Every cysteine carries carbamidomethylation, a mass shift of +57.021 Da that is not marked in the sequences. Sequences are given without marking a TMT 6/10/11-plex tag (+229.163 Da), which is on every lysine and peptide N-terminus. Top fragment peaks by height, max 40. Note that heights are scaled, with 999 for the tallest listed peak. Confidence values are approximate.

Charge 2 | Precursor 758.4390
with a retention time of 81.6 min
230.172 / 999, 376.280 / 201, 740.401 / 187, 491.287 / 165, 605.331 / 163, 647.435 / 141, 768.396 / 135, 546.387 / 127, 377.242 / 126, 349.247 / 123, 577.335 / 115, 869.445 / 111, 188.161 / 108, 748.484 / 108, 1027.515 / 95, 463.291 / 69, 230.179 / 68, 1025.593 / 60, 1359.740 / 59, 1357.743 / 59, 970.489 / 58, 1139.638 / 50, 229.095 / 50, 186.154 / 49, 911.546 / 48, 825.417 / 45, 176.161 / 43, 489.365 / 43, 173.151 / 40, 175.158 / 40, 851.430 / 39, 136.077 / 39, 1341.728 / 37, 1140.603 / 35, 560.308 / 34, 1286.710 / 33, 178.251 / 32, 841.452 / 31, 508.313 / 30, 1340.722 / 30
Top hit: FNNYTTGLK, probability 99%
PTMs: only the fixed ones; Chemical formula: C64[13C]8H112N14[15N]2O19; Precursor mass error: +8.9 ppm; Intensity explained: 82%; Protein: Putative zinc-finger domain-containing protein (Dhaf_3163, B8G1D3); Residues: 455-463; Observed mass: 1514.863 Da; Order not shown by the fragments: none
Ion assignments:
* 136.077 = immonium Y
* 229.095 = internal NN
* 230.172 = intact tag
* 349.247 = a1
* 376.280 = y1
* 377.242 = b1
* 463.291 = a2
* 489.365 = y2
* 491.287 = b2
* 546.387 = y3
* 577.335 = a3
* 605.331 = b3
* 647.435 = y4
* 740.401 = a4
* 748.484 = y5
* 768.396 = b4
* 841.452 = a5
* 851.430 = b5-18
* 869.445 = b5
* 911.546 = y6
* 970.489 = b6
* 1025.593 = y7
* 1027.515 = b7
* 1139.638 = y8
* 1140.603 = b8

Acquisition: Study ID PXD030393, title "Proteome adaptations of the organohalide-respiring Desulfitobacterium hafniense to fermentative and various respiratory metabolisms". The sample was taken from Desulfitobacterium hafniense DCB-2. Sample details: strain: DCB-2; material: cells; extract: OFF-Gel peptide fraction; fraction: 12. Digestion was done with trypsin. Instrument = Orbitrap Fusion Lumos; fragmentation = HCD.